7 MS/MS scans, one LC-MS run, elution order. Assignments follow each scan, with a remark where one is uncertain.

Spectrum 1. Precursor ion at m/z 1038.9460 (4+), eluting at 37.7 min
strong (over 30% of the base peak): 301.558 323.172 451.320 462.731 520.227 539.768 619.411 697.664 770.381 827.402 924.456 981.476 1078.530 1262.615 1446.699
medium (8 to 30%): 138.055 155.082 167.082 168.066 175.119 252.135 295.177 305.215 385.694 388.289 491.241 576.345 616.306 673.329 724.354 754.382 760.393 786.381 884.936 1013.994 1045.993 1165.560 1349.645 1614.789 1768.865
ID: no reliable match
Neutral mass: 4151.755 Da

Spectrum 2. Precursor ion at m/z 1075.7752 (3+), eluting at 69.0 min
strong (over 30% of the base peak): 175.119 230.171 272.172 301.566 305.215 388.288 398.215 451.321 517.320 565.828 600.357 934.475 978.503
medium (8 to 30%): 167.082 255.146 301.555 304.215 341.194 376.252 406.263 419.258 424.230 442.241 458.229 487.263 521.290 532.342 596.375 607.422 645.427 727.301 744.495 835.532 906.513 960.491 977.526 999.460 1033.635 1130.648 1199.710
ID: unknown
Neutral mass: 3224.304 Da

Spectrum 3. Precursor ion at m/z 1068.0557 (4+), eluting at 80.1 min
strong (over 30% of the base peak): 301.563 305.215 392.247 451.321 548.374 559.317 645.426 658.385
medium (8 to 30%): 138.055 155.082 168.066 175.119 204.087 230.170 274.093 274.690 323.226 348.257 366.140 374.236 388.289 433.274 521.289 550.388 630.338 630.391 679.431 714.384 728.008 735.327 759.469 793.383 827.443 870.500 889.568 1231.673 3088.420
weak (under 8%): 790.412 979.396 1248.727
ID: unidentified
Neutral mass: 4268.194 Da

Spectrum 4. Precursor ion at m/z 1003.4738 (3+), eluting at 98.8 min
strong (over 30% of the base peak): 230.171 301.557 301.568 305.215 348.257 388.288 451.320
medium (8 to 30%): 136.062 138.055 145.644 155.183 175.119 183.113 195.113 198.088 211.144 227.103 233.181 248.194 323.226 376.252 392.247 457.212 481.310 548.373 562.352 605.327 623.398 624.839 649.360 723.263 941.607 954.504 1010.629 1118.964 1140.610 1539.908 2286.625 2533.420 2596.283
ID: no reliable match
Neutral mass: 3007.400 Da

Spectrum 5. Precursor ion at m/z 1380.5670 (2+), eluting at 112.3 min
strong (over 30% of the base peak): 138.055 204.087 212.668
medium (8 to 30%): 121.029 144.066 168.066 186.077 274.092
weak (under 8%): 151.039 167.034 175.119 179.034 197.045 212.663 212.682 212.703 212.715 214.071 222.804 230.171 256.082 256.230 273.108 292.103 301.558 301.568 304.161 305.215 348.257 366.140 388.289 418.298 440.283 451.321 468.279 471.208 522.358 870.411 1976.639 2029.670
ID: not identified
Neutral mass: 2759.119 Da

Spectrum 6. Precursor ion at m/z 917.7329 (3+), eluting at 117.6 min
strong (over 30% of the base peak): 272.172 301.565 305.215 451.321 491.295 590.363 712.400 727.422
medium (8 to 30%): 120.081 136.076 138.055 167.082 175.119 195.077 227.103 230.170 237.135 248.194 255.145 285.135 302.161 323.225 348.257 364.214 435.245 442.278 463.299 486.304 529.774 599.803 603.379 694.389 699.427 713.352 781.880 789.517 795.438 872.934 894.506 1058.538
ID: no confident match
Neutral mass: 2750.177 Da

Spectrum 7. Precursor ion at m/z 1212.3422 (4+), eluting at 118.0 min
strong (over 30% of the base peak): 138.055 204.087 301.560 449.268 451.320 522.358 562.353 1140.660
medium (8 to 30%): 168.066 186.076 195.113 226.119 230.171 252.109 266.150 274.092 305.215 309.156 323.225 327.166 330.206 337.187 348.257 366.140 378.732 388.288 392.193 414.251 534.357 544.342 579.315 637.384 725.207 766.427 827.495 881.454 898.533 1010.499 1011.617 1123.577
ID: not identified
Neutral mass: 4845.340 Da

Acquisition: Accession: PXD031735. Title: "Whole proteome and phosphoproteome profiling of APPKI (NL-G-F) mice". The sample comes from Mus musculus. Experimental condition: material: brain. The proteins had been digested by trypsin. Acquisition details: instrument Q Exactive HF, fragmentation HCD.